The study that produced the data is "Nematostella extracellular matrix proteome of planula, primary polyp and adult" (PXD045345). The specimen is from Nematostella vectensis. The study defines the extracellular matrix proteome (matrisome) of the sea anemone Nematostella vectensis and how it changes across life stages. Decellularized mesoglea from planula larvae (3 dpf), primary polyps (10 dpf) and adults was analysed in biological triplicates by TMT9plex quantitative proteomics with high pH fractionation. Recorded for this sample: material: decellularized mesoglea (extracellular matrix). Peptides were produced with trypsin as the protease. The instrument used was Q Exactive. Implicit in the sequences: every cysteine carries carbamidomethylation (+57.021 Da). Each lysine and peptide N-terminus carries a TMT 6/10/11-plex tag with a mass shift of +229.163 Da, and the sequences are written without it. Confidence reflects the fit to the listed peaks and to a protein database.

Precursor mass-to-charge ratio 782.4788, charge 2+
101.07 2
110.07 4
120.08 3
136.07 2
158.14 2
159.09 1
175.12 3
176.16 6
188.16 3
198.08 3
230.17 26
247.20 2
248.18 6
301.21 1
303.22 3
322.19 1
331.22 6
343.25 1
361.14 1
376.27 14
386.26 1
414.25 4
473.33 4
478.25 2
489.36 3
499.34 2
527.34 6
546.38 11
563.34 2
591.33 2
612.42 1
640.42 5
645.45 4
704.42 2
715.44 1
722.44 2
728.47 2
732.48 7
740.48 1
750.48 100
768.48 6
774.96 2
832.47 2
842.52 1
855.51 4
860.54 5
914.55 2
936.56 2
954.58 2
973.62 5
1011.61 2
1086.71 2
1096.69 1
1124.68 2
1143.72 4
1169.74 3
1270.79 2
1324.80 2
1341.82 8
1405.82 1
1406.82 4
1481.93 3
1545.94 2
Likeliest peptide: TM[Oxidation]ILQSVGLK
Confidence: secure
Calculated monoisotopic mass: 1562.9471 Da
Mass error: -2.6 ppm
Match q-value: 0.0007
Protein match: non-specific serine/threonine protein kinase (NEMVEDRAFT_v1g199941, A7RP15)
Residues: 44-53
Measured neutral mass: 1562.943 Da
Residues whose order the peaks leave open: none
Identified fragments:
101.07 immonium Q
230.17 tag ion
303.22 a1
331.22 b1
376.27 y1
414.25 b2-CH4SO
478.25 b2
489.36 y2
527.34 b3-CH4SO
546.38 y3
563.34 a3
591.33 b3
640.42 b4-CH4SO
645.45 y4
704.42 b4
732.48 y5
750.48 precursor-CH4SO^2
768.48 b5-CH4SO
832.47 b5
842.52 y6-H2O
855.51 b6-CH4SO
860.54 y6
954.58 b7-CH4SO
973.62 y7
1086.71 y8
1124.68 b9-CH4SO
1169.74 y9-CH4SO